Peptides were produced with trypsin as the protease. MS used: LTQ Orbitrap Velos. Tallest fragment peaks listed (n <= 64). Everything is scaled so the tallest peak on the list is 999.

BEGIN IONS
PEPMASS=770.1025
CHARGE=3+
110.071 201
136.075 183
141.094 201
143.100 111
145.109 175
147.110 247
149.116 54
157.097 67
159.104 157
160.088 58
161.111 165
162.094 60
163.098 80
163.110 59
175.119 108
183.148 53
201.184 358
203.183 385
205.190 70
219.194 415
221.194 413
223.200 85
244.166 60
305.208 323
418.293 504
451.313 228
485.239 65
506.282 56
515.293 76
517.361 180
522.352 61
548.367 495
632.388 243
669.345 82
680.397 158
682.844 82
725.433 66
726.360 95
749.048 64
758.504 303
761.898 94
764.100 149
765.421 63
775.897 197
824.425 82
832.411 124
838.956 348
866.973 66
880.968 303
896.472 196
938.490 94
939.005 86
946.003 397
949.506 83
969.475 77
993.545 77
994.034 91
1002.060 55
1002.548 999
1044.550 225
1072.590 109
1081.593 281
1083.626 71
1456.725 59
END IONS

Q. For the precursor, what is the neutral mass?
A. M = (m/z − 1.00728) × 3 = 2307.286 Da.

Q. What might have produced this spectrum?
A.
  [iTRAQ8plex]-LVDTSEGSRDSVPLPK[iTRAQ8plex], probability 0.99

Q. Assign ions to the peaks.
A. 305.208 (cleaved tag), 418.293 (b1), 451.313 (y1), 517.361 (b2), 548.367 (y2), 632.388 (b3), 680.397 (y10^2), 682.844 (b10^2), 726.360 (b11^2), 758.504 (y4), 764.100 (parent-H2O^3), 775.897 (b12^2), 824.425 (b13^2), 838.956 (y13^2), 880.968 (b14^2), 896.472 (y14^2), 946.003 (y15^2), 949.506 (b6)

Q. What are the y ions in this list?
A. y1, y2, y4, y10, y13, y14 and y15.

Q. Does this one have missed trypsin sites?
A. 1 missed: after R9.

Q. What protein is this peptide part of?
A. Heat shock protein 90 (PTTT1_LOCUS43166, A0A8J9X8K3), residues 647 to 662.

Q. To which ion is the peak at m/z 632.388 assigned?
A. Peak m/z 632.388 -> b3: the first 3 residues (LVD), charge 1+.